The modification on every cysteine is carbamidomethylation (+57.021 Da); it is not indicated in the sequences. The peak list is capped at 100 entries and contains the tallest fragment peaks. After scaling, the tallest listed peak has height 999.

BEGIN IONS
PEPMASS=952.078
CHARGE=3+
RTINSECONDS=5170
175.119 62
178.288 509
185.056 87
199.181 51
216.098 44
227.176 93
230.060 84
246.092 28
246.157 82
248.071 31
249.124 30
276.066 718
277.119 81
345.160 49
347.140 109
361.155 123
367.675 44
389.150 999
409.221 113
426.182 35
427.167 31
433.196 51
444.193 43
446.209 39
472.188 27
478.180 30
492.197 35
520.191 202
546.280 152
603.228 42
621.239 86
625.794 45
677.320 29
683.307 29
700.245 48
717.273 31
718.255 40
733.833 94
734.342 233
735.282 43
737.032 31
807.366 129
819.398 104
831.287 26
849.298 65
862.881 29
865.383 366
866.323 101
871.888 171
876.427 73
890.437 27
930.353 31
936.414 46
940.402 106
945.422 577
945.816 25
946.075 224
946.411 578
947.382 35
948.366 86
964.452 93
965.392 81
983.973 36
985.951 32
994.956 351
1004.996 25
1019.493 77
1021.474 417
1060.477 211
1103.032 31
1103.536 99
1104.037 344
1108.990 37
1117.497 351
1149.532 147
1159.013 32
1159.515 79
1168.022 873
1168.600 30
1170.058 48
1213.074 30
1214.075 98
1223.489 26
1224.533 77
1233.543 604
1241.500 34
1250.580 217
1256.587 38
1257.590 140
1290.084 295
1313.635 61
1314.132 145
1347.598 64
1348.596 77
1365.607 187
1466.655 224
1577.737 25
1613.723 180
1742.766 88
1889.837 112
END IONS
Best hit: CDLMTNMVFEFTDTQGVMGMHYAR
Certainty: 0.99
Modifications: only the fixed ones
Calculated mass: 2853.2053 Da
Bond coverage: 23 of 23
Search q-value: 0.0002
Precursor neutral mass: 2853.212 Da
Ion assignments:
- y1, 175.119
- y2, 246.157
- y3, 409.221
- y4, 546.280
- y5, 677.320
- y6, 734.342
- y6++, 367.675
- y7, 865.383
- y7++, 433.196
- y8, 964.452
- y9, 1021.474
- y10, 1149.532
- y11, 1250.580
- y11++, 625.794
- y12, 1365.607
- y12++, 683.307
- y13, 1466.655
- y13++, 733.833
- y14, 1613.723
- y14++, 807.366
- y15, 1742.766
- y15++, 871.888
- y16, 1889.837
- y16++, 945.422
- y17++, 994.956
- y18++, 1060.477
- y19++, 1117.497
- y20++, 1168.022
- y21++, 1233.543
- y22++, 1290.084
- y23++, 1347.598
- b2, 276.066
- b3, 389.150
- b4, 520.191
- b5, 621.239
- b6, 735.282
- b7, 866.323
- b8, 965.392
- b10, 1241.500
- y15-H2O++, 862.881
- y16-H2O++, 936.414
- y17-H2O++, 985.951
- y19-NH3++, 1108.990
- y20-H2O++, 1159.013
- y20-NH3++, 1159.515
- y21-H2O++, 1224.533
- b5-H2O, 603.228
- b6-H2O, 717.273
- b6-NH3, 718.255
- b7-NH3, 849.298
- b8-H2O, 947.382
- b8-NH3, 948.366
- a2, 248.071
- a3, 361.155
- a4, 492.197
- precursor-H2O+++, 946.075
- precursor-NH3+++, 946.411
- int TN, 216.098
- int NM, 246.092
- int FT, 249.124
- int FE, 277.119
- int NMV, 345.160
- int MTN, 347.140
- int TNMV, 446.209
- int MTNM, 478.180

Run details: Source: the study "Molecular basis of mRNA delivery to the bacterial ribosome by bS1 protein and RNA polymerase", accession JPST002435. The sample derives from Escherichia coli. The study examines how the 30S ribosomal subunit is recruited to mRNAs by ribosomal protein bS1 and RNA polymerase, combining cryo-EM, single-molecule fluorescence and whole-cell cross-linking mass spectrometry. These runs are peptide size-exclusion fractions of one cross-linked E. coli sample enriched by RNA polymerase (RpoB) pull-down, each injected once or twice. Recorded for this sample: fraction: peptide SEC fraction 7. Proteolysis: trypsin. Data were collected with HCD fragmentation on Orbitrap Fusion Lumos.